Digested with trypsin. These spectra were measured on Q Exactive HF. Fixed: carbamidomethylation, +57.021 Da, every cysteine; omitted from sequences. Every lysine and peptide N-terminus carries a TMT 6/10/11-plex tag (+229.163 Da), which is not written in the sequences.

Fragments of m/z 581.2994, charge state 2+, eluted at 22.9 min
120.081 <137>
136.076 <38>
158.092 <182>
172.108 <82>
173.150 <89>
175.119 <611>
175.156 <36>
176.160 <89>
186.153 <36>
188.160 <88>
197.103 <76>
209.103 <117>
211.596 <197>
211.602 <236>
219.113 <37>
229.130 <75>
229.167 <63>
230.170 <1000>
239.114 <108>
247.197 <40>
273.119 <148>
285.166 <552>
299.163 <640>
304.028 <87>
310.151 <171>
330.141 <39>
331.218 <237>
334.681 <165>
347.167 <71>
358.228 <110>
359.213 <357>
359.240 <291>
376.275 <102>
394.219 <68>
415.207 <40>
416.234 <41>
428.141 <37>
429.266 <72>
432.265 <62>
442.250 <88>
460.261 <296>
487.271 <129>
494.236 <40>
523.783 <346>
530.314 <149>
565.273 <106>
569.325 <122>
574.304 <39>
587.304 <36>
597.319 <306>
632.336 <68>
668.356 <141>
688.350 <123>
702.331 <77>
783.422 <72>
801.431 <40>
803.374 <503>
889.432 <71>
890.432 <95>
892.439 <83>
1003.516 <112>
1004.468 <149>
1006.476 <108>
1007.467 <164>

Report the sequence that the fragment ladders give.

The precursor appears at m/z 581.2994 with charge 2+; its neutral mass is 1160.584 Da.

Stepping through the y ions from the C-terminus, beginning from water plus a proton (19.018):
y ion 347.167: +328.149 = an unresolved gap
y ion 494.236: +147.069 = F
y ion 565.273: +71.037 = A
y ion 702.331: +137.058 = H
y ion 803.374: +101.043 = T
Last y ion to MH+: 358.22 = E with the terminal +229.16

From a start of one proton (1.007), the b ions read from the N-terminal end:
b1 359.213: +358.206 = E with the terminal +229.16
b2 460.261: +101.048 = T
b3 597.319: +137.058 = H
b4 668.356: +71.037 = A

These steps get as far as ETHAF(328.149 Da), leaving the gaps open.

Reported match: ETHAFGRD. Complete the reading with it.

328.149 Da is GRD, whose residues add up to 328.150.
Calculated mass 1160.578 Da; observed 1160.584 Da.

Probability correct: 90%
Ions assigned:
  120.08 immonium F
  230.17 tag ion
  273.12 y2-NH3
  310.15 int(THA)
  330.14 y3-NH3
  331.22 a1
  334.68 b4^2
  347.17 y3
  359.21 b1
  432.27 a2
  442.25 b2-H2O
  460.26 b2
  494.24 y4
  565.27 y5
  569.33 a3
  597.32 b3
  668.36 b4
  702.33 y6
  803.37 y7